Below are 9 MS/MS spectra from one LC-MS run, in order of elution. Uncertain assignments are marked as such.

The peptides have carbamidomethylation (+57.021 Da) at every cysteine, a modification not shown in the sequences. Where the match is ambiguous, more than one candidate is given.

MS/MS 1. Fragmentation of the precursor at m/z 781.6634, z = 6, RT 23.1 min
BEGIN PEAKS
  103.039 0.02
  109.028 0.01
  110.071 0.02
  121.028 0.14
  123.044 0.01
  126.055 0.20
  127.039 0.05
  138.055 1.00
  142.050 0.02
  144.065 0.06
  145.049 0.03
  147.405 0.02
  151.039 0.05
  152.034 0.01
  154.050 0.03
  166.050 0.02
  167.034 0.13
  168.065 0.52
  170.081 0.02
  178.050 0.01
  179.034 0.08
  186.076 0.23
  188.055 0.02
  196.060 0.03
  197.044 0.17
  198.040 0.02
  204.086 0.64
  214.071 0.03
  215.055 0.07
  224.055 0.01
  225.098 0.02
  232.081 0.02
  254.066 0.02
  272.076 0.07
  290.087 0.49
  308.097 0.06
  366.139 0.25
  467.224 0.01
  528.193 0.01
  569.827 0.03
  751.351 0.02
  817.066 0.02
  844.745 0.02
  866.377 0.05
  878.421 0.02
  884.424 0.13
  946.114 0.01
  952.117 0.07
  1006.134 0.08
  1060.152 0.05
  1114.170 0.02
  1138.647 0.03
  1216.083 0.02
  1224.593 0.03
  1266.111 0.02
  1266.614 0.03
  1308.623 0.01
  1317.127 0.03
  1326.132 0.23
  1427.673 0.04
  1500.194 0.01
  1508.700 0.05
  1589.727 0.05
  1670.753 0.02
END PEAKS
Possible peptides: none found

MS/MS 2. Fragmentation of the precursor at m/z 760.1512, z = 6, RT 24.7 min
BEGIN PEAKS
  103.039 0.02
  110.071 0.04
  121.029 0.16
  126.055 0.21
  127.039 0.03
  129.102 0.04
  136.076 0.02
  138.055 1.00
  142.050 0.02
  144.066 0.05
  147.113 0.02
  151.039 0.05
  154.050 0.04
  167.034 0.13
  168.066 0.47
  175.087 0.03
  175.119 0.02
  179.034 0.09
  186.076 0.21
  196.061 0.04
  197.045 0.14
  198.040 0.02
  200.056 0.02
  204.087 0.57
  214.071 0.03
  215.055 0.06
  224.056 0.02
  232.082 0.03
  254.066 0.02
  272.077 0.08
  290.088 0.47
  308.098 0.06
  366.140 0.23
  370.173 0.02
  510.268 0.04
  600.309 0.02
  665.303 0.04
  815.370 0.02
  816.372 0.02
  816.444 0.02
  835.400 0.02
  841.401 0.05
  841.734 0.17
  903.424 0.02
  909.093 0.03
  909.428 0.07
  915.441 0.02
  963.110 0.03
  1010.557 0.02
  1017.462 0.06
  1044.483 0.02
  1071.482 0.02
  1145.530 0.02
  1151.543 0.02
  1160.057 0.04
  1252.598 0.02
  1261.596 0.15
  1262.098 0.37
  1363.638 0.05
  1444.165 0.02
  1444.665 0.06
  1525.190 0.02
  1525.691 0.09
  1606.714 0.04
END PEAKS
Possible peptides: no peptide assigned

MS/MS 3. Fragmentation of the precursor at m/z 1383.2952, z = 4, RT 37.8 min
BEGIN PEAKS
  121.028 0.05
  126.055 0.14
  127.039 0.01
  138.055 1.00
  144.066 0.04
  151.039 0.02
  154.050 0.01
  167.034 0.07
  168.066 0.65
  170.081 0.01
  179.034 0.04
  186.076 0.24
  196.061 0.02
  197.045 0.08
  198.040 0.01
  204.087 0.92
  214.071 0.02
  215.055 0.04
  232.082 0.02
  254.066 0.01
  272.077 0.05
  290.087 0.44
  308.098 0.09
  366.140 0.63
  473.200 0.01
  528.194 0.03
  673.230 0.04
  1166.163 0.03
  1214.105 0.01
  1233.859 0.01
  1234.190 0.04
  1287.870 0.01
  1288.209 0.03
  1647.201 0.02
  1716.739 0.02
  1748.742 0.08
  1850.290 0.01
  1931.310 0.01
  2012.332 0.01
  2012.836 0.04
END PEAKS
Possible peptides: no confident match

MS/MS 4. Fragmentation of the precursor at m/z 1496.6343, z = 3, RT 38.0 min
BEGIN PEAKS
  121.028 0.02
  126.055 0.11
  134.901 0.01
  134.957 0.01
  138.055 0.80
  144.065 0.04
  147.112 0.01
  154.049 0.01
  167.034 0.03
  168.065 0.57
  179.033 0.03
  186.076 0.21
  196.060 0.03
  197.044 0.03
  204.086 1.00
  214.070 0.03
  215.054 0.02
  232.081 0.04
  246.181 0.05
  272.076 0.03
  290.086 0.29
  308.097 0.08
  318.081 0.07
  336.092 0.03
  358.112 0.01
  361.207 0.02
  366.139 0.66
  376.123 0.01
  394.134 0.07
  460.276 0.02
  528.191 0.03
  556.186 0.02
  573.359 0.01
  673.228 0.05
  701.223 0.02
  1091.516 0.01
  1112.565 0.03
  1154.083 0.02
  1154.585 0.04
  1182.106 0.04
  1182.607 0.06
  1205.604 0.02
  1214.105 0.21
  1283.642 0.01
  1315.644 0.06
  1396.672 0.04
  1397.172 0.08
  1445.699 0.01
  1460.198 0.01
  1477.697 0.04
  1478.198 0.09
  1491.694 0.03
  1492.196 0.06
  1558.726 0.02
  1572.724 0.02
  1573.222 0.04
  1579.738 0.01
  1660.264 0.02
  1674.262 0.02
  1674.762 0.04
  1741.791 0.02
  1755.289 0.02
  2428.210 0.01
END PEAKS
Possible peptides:
1. INVSYTGERPSSNM(ox)VIVDVK plus an N-glycan near 2262 Da; its composition is open, taking the precursor as the M+2 isotope peak, good, 90%
Peak labels:
BEGIN PEAKS
  121.028 0.02 <unassigned>
  126.055 0.11 <unassigned>
  134.901 0.01 <unassigned>
  134.957 0.01 <unassigned>
  138.055 0.80 <ox HexNAc fragment>
  144.065 0.04 <ox HexNAc fragment>
  147.112 0.01 <y1>
  154.049 0.01 <unassigned>
  167.034 0.03 <unassigned>
  168.065 0.57 <ox HexNAc-2H2O>
  179.033 0.03 <unassigned>
  186.076 0.21 <ox HexNAc-H2O>
  196.060 0.03 <unassigned>
  197.044 0.03 <unassigned>
  204.086 1.00 <ox HexNAc>
  214.070 0.03 <unassigned>
  215.054 0.02 <unassigned>
  232.081 0.04 <unassigned>
  246.181 0.05 <y2>
  272.076 0.03 <unassigned>
  290.086 0.29 <ox NeuGc-H2O>
  308.097 0.08 <ox NeuGc>
  318.081 0.07 <unassigned>
  336.092 0.03 <unassigned>
  358.112 0.01 <unassigned>
  361.207 0.02 <y3>
  366.139 0.66 <ox HexHexNAc>
  376.123 0.01 <unassigned>
  394.134 0.07 <unassigned>
  460.276 0.02 <y4>
  528.191 0.03 <ox Hex2HexNAc>
  556.186 0.02 <unassigned>
  573.359 0.01 <y5>
  673.228 0.05 <unassigned>
  701.223 0.02 <unassigned>
  1091.516 0.01 <unassigned>
  1112.565 0.03 <Y0^2+>
  1154.083 0.02 <unassigned>
  1154.585 0.04 <unassigned>
  1182.106 0.04 <unassigned>
  1182.607 0.06 <unassigned>
  1205.604 0.02 <unassigned>
  1214.105 0.21 <Y1^2+>
  1283.642 0.01 <unassigned>
  1315.644 0.06 <Y2^2+>
  1396.672 0.04 <Y3^2+>
  1397.172 0.08 <Y3^2+ isotope>
  1445.699 0.01 <unassigned>
  1460.198 0.01 <unassigned>
  1477.697 0.04 <Y4^2+>
  1478.198 0.09 <Y4^2+ isotope>
  1491.694 0.03 <unassigned>
  1492.196 0.06 <unassigned>
  1558.726 0.02 <Y5^2+>
  1572.724 0.02 <unassigned>
  1573.222 0.04 <unassigned>
  1579.738 0.01 <unassigned>
  1660.264 0.02 <unassigned>
  1674.262 0.02 <unassigned>
  1674.762 0.04 <unassigned>
  1741.791 0.02 <unassigned>
  1755.289 0.02 <unassigned>
  2428.210 0.01 <unassigned>
END PEAKS

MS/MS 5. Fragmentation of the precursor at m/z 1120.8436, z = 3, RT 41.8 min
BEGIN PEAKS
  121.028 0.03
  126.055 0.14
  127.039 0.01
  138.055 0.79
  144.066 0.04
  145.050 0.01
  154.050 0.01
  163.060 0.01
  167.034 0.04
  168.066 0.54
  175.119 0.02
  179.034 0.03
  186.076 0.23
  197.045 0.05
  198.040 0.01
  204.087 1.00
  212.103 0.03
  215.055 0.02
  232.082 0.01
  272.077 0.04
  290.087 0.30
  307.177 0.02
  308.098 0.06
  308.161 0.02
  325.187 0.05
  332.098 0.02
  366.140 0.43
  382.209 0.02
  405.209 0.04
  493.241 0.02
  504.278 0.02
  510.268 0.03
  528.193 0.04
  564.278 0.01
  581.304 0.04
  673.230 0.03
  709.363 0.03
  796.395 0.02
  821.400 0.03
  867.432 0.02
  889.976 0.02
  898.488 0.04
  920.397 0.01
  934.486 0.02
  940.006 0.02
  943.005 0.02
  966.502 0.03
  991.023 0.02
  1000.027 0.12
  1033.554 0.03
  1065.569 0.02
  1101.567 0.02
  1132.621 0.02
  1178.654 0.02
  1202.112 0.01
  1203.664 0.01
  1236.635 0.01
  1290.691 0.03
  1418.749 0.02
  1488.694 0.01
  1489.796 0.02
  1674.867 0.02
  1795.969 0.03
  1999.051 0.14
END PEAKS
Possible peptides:
1. NPLGQAQSAVVIN(HexNAc3Hex4NeuGc1)VTER, good, 90%
Calculated mass: 3359.4986 Da
Matched intensity: 84%
Organism: Mus musculus
Peak labels:
BEGIN PEAKS
  121.028 0.03 <unassigned>
  126.055 0.14 <unassigned>
  127.039 0.01 <unassigned>
  138.055 0.79 <ox HexNAc fragment>
  144.066 0.04 <ox HexNAc fragment>
  145.050 0.01 <unassigned>
  154.050 0.01 <unassigned>
  163.060 0.01 <unassigned>
  167.034 0.04 <unassigned>
  168.066 0.54 <ox HexNAc-2H2O>
  175.119 0.02 <y1>
  179.034 0.03 <unassigned>
  186.076 0.23 <ox HexNAc-H2O>
  197.045 0.05 <unassigned>
  198.040 0.01 <unassigned>
  204.087 1.00 <ox HexNAc>
  212.103 0.03 <b2>
  215.055 0.02 <unassigned>
  232.082 0.01 <unassigned>
  272.077 0.04 <unassigned>
  290.087 0.30 <ox NeuGc-H2O>
  307.177 0.02 <b3-H2O>
  308.098 0.06 <ox NeuGc>
  308.161 0.02 <b3-NH3>
  325.187 0.05 <b3>
  332.098 0.02 <unassigned>
  366.140 0.43 <ox HexHexNAc>
  382.209 0.02 <b4>
  405.209 0.04 <y3>
  493.241 0.02 <b5-NH3>
  504.278 0.02 <y4>
  510.268 0.03 <b5>
  528.193 0.04 <ox Hex2HexNAc>
  564.278 0.01 <b6-NH3>
  581.304 0.04 <b6>
  673.230 0.03 <unassigned>
  709.363 0.03 <b7>
  796.395 0.02 <b8>
  821.400 0.03 <unassigned>
  867.432 0.02 <b9>
  889.976 0.02 <unassigned>
  898.488 0.04 <Y0^2+>
  920.397 0.01 <unassigned>
  934.486 0.02 <unassigned>
  940.006 0.02 <unassigned>
  943.005 0.02 <unassigned>
  966.502 0.03 <b10>
  991.023 0.02 <unassigned>
  1000.027 0.12 <Y1^2+>
  1033.554 0.03 <unassigned>
  1065.569 0.02 <b11>
  1101.567 0.02 <Y2^2+>
  1132.621 0.02 <unassigned>
  1178.654 0.02 <b12>
  1202.112 0.01 <unassigned>
  1203.664 0.01 <unassigned>
  1236.635 0.01 <unassigned>
  1290.691 0.03 <unassigned>
  1418.749 0.02 <unassigned>
  1488.694 0.01 <unassigned>
  1489.796 0.02 <unassigned>
  1674.867 0.02 <unassigned>
  1795.969 0.03 <Y0>
  1999.051 0.14 <Y1>
END PEAKS

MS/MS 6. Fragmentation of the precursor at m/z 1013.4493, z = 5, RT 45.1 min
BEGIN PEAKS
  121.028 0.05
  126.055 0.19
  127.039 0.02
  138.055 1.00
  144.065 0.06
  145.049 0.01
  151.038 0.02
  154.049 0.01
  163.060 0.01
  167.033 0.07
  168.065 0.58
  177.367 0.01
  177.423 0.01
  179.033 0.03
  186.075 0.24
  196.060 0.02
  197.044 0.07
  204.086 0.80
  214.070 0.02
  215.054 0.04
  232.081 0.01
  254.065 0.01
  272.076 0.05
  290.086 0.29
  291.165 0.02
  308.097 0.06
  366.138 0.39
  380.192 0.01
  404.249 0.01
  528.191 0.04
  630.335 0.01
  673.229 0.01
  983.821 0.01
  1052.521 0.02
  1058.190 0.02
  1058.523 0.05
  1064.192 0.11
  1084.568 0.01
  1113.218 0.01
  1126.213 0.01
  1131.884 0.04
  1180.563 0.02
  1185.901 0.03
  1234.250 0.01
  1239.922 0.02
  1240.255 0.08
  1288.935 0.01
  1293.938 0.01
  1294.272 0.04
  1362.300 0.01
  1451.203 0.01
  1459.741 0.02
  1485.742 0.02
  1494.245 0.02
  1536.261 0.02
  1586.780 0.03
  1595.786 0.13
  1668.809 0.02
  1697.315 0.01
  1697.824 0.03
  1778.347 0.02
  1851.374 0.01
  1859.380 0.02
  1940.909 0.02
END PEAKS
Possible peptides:
1. ELHHLQEQN(HexNAc4Hex5Fuc1NeuGc1)VSNVFLDKEEFFIGSK, good, 90%
Calculated mass: 5062.2123 Da
Matched intensity: 82%
Organism: Mus musculus
Peak labels:
BEGIN PEAKS
  121.028 0.05 <unassigned>
  126.055 0.19 <unassigned>
  127.039 0.02 <unassigned>
  138.055 1.00 <ox HexNAc fragment>
  144.065 0.06 <ox HexNAc fragment>
  145.049 0.01 <unassigned>
  151.038 0.02 <unassigned>
  154.049 0.01 <unassigned>
  163.060 0.01 <unassigned>
  167.033 0.07 <unassigned>
  168.065 0.58 <ox HexNAc-2H2O>
  177.367 0.01 <unassigned>
  177.423 0.01 <unassigned>
  179.033 0.03 <unassigned>
  186.075 0.24 <ox HexNAc-H2O>
  196.060 0.02 <unassigned>
  197.044 0.07 <unassigned>
  204.086 0.80 <ox HexNAc>
  214.070 0.02 <unassigned>
  215.054 0.04 <unassigned>
  232.081 0.01 <unassigned>
  254.065 0.01 <unassigned>
  272.076 0.05 <unassigned>
  290.086 0.29 <ox NeuGc-H2O>
  291.165 0.02 <y3>
  308.097 0.06 <ox NeuGc>
  366.138 0.39 <ox HexHexNAc>
  380.192 0.01 <b3>
  404.249 0.01 <y4>
  528.191 0.04 <ox Hex2HexNAc>
  630.335 0.01 <b5>
  673.229 0.01 <unassigned>
  983.821 0.01 <unassigned>
  1052.521 0.02 <unassigned>
  1058.190 0.02 <unassigned>
  1058.523 0.05 <unassigned>
  1064.192 0.11 <Y1^3+>
  1084.568 0.01 <y9>
  1113.218 0.01 <unassigned>
  1126.213 0.01 <unassigned>
  1131.884 0.04 <Y2^3+>
  1180.563 0.02 <Y2+Fuc^3+>
  1185.901 0.03 <Y3^3+>
  1234.250 0.01 <unassigned>
  1239.922 0.02 <Y4^3+>
  1240.255 0.08 <Y4^3+ isotope>
  1288.935 0.01 <unassigned>
  1293.938 0.01 <Y5^3+>
  1294.272 0.04 <Y5^3+ isotope>
  1362.300 0.01 <unassigned>
  1451.203 0.01 <unassigned>
  1459.741 0.02 <y12>
  1485.742 0.02 <unassigned>
  1494.245 0.02 <Y0^2+>
  1536.261 0.02 <unassigned>
  1586.780 0.03 <unassigned>
  1595.786 0.13 <Y1^2+>
  1668.809 0.02 <Y1+Fuc^2+>
  1697.315 0.01 <Y2^2+>
  1697.824 0.03 <Y2^2+ isotope>
  1778.347 0.02 <Y3^2+>
  1851.374 0.01 <unassigned>
  1859.380 0.02 <Y4^2+>
  1940.909 0.02 <unassigned>
END PEAKS

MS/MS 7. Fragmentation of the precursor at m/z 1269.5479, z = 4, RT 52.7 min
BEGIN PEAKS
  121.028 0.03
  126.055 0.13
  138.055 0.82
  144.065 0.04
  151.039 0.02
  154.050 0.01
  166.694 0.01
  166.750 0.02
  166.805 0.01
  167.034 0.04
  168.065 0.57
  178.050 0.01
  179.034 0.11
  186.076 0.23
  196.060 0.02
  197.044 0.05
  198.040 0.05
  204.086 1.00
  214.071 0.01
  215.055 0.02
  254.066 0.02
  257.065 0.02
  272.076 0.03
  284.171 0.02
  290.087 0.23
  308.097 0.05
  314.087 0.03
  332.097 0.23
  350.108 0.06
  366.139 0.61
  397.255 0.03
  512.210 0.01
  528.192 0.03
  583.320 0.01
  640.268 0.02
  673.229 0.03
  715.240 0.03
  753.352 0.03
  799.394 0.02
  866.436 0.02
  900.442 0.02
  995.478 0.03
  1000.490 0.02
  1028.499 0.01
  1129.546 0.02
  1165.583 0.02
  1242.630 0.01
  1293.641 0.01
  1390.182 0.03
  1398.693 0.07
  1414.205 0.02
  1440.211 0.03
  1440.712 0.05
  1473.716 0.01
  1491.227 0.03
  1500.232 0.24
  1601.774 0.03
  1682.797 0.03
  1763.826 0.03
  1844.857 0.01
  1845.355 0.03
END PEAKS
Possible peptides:
1. GDTHTQILEGLQFN(HexNAc5Hex4NeuGc2)LTQTSEADIHK at M+1, good, 90%
Calculated mass: 5073.1614 Da
Matched intensity: 80%
Peak labels:
BEGIN PEAKS
  121.028 0.03 <unassigned>
  126.055 0.13 <unassigned>
  138.055 0.82 <ox HexNAc fragment>
  144.065 0.04 <ox HexNAc fragment>
  151.039 0.02 <unassigned>
  154.050 0.01 <unassigned>
  166.694 0.01 <unassigned>
  166.750 0.02 <unassigned>
  166.805 0.01 <unassigned>
  167.034 0.04 <unassigned>
  168.065 0.57 <ox HexNAc-2H2O>
  178.050 0.01 <unassigned>
  179.034 0.11 <unassigned>
  186.076 0.23 <ox HexNAc-H2O>
  196.060 0.02 <unassigned>
  197.044 0.05 <unassigned>
  198.040 0.05 <unassigned>
  204.086 1.00 <ox HexNAc>
  214.071 0.01 <unassigned>
  215.055 0.02 <unassigned>
  254.066 0.02 <unassigned>
  257.065 0.02 <unassigned>
  272.076 0.03 <unassigned>
  284.171 0.02 <y2>
  290.087 0.23 <ox NeuGc-H2O>
  308.097 0.05 <ox NeuGc>
  314.087 0.03 <unassigned>
  332.097 0.23 <unassigned>
  350.108 0.06 <unassigned>
  366.139 0.61 <ox HexHexNAc>
  397.255 0.03 <y3>
  512.210 0.01 <b5>
  528.192 0.03 <ox Hex2HexNAc>
  583.320 0.01 <y5>
  640.268 0.02 <b6>
  673.229 0.03 <unassigned>
  715.240 0.03 <unassigned>
  753.352 0.03 <b7>
  799.394 0.02 <y7>
  866.436 0.02 <b8>
  900.442 0.02 <y8>
  995.478 0.03 <b9>
  1000.490 0.02 <Y1^3+>
  1028.499 0.01 <y9>
  1129.546 0.02 <y10>
  1165.583 0.02 <b11>
  1242.630 0.01 <y11>
  1293.641 0.01 <b12>
  1390.182 0.03 <unassigned>
  1398.693 0.07 <Y0^2+>
  1414.205 0.02 <unassigned>
  1440.211 0.03 <unassigned>
  1440.712 0.05 <b13>
  1473.716 0.01 <unassigned>
  1491.227 0.03 <unassigned>
  1500.232 0.24 <Y1^2+>
  1601.774 0.03 <Y2^2+>
  1682.797 0.03 <Y3^2+>
  1763.826 0.03 <Y4^2+>
  1844.857 0.01 <Y5^2+>
  1845.355 0.03 <Y5^2+ isotope>
END PEAKS

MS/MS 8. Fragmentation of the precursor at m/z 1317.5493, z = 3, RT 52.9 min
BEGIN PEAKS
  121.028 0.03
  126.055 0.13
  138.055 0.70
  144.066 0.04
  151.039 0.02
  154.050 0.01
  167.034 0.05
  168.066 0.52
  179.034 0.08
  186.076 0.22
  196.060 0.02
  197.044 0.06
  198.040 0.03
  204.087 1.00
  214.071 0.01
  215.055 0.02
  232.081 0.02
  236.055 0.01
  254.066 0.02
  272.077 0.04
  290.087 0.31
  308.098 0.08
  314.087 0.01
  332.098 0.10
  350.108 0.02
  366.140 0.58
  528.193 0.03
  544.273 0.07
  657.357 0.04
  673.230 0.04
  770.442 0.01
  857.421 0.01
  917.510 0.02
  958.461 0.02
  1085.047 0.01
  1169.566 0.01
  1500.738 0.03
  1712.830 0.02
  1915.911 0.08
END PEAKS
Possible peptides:
1. YTGNASAMFILPDQGK carrying about 2238 Da of N-glycan of unsettled composition, good, 90%
Peak labels:
BEGIN PEAKS
  121.028 0.03 <unassigned>
  126.055 0.13 <unassigned>
  138.055 0.70 <ox HexNAc fragment>
  144.066 0.04 <ox HexNAc fragment>
  151.039 0.02 <unassigned>
  154.050 0.01 <unassigned>
  167.034 0.05 <unassigned>
  168.066 0.52 <ox HexNAc-2H2O>
  179.034 0.08 <unassigned>
  186.076 0.22 <ox HexNAc-H2O>
  196.060 0.02 <unassigned>
  197.044 0.06 <unassigned>
  198.040 0.03 <unassigned>
  204.087 1.00 <ox HexNAc>
  214.071 0.01 <unassigned>
  215.055 0.02 <unassigned>
  232.081 0.02 <unassigned>
  236.055 0.01 <unassigned>
  254.066 0.02 <unassigned>
  272.077 0.04 <unassigned>
  290.087 0.31 <unassigned>
  308.098 0.08 <unassigned>
  314.087 0.01 <unassigned>
  332.098 0.10 <unassigned>
  350.108 0.02 <unassigned>
  366.140 0.58 <ox HexHexNAc>
  528.193 0.03 <ox Hex2HexNAc>
  544.273 0.07 <y5>
  657.357 0.04 <y6>
  673.230 0.04 <unassigned>
  770.442 0.01 <y7>
  857.421 0.01 <unassigned>
  917.510 0.02 <y8>
  958.461 0.02 <Y1^2+>
  1085.047 0.01 <unassigned>
  1169.566 0.01 <b11>
  1500.738 0.03 <unassigned>
  1712.830 0.02 <Y0>
  1915.911 0.08 <Y1>
END PEAKS

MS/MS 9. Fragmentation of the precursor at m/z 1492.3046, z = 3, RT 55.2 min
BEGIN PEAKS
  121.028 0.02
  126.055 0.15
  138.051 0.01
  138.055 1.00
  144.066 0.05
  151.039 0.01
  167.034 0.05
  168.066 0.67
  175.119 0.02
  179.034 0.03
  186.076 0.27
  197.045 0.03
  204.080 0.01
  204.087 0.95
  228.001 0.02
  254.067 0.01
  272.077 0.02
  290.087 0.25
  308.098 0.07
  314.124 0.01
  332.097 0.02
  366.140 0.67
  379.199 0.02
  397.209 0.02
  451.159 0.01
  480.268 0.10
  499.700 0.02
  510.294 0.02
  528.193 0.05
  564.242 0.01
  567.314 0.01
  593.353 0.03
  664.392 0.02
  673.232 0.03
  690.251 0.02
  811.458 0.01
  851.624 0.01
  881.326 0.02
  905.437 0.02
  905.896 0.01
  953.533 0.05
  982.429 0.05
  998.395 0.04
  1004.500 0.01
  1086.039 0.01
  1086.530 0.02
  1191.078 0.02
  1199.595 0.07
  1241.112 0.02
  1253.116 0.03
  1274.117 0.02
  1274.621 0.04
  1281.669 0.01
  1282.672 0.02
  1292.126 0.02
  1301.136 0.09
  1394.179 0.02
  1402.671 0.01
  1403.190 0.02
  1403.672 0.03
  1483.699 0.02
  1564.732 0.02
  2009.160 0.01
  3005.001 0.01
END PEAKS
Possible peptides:
1. N(HexNAc4Hex4NeuGc2)ISEGFSGIPDNVDAAFALPAHR at M+2, good, 90%
Calculated mass: 4471.8808 Da
Matched intensity: 82%
Organism: Mus musculus
Peak labels:
BEGIN PEAKS
  121.028 0.02 <unassigned>
  126.055 0.15 <unassigned>
  138.051 0.01 <unassigned>
  138.055 1.00 <ox HexNAc fragment>
  144.066 0.05 <ox HexNAc fragment>
  151.039 0.01 <unassigned>
  167.034 0.05 <unassigned>
  168.066 0.67 <ox HexNAc-2H2O>
  175.119 0.02 <y1>
  179.034 0.03 <unassigned>
  186.076 0.27 <ox HexNAc-H2O>
  197.045 0.03 <unassigned>
  204.080 0.01 <unassigned>
  204.087 0.95 <ox HexNAc>
  228.001 0.02 <unassigned>
  254.067 0.01 <unassigned>
  272.077 0.02 <unassigned>
  290.087 0.25 <ox NeuGc-H2O>
  308.098 0.07 <ox NeuGc>
  314.124 0.01 <unassigned>
  332.097 0.02 <unassigned>
  366.140 0.67 <ox HexHexNAc>
  379.199 0.02 <unassigned>
  397.209 0.02 <unassigned>
  451.159 0.01 <unassigned>
  480.268 0.10 <y4>
  499.700 0.02 <unassigned>
  510.294 0.02 <unassigned>
  528.193 0.05 <ox Hex2HexNAc>
  564.242 0.01 <unassigned>
  567.314 0.01 <unassigned>
  593.353 0.03 <y5>
  664.392 0.02 <y6>
  673.232 0.03 <unassigned>
  690.251 0.02 <unassigned>
  811.458 0.01 <y7>
  851.624 0.01 <unassigned>
  881.326 0.02 <unassigned>
  905.437 0.02 <b9>
  905.896 0.01 <unassigned>
  953.533 0.05 <y9>
  982.429 0.05 <unassigned>
  998.395 0.04 <unassigned>
  1004.500 0.01 <unassigned>
  1086.039 0.01 <y21^2+>
  1086.530 0.02 <unassigned>
  1191.078 0.02 <unassigned>
  1199.595 0.07 <Y0^2+>
  1241.112 0.02 <unassigned>
  1253.116 0.03 <unassigned>
  1274.117 0.02 <unassigned>
  1274.621 0.04 <unassigned>
  1281.669 0.01 <y12>
  1282.672 0.02 <y12 isotope>
  1292.126 0.02 <unassigned>
  1301.136 0.09 <Y1^2+>
  1394.179 0.02 <unassigned>
  1402.671 0.01 <Y2^2+>
  1403.190 0.02 <unassigned>
  1403.672 0.03 <unassigned>
  1483.699 0.02 <Y3^2+>
  1564.732 0.02 <Y4^2+>
  2009.160 0.01 <unassigned>
  3005.001 0.01 <unassigned>
END PEAKS

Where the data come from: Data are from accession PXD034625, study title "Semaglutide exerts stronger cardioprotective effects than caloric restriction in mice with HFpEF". organism=Mus musculus. Proteins from plasma digested with trypsin, peptides fractionated offline (Dionex Ultimate 3000), separated by Easy-nLC 1200 and measured on Orbitrap Exploris 480 or Q Exactive HF; DDA library runs, DIA for samples. Sample details: material: blood plasma. Proteins were cut into peptides with trypsin. Fragmented using HCD.